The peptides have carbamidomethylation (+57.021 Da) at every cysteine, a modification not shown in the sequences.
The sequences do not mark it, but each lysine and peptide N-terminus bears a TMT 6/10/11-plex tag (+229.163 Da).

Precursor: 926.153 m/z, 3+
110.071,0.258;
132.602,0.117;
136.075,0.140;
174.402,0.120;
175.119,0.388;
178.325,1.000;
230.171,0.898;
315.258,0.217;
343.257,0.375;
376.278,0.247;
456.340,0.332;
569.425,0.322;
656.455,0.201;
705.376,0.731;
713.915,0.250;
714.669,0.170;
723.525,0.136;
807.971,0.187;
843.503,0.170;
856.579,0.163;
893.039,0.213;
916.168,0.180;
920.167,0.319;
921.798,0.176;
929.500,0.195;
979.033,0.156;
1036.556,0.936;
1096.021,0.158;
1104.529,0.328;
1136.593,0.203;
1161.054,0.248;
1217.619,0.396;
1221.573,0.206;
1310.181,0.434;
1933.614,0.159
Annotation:
175.12: y1 +R
705.38: y6
1221.57: y11
1104.53: y20++
1161.05: y21++ +I
1217.62: y22++ +L
343.26: b1 +L
456.34: b2 +L
569.43: b3 +I
656.46: b4 +S
856.58: b6 +LS
713.92: b11++
929.50: b15++
979.03: b16++ +V
1036.56: b17++ +D
1096.02: y20-NH3++
1136.59: b19-H2O++
315.26: a1
920.17: parent-H2O+++
230.17: whole tag
Peptide call: LLISLSQGNRDESTNVDMSLAQR [high]
Formula: C112[13C]4H199N34[15N]O41S; Monoisotopic mass: 2775.4388 Da; Intensity explained: 65%; Cleavages seen: 11 of 22; Species: Homo sapiens; Precursor neutral mass: 2775.437 Da; Order taken from the database: L5-S6, Q7-D11, S13-N15, M18-Q22

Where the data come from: The sample originates from Homo sapiens. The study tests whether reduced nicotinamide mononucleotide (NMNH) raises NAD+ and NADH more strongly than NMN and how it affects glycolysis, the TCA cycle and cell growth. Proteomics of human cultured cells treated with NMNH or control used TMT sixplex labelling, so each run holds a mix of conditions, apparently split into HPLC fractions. Conditions of this sample: material: cultured cells. Protease used: trypsin. The peptide ions were fragmented by HCD; the mass spectrometer was Orbitrap Fusion Lumos.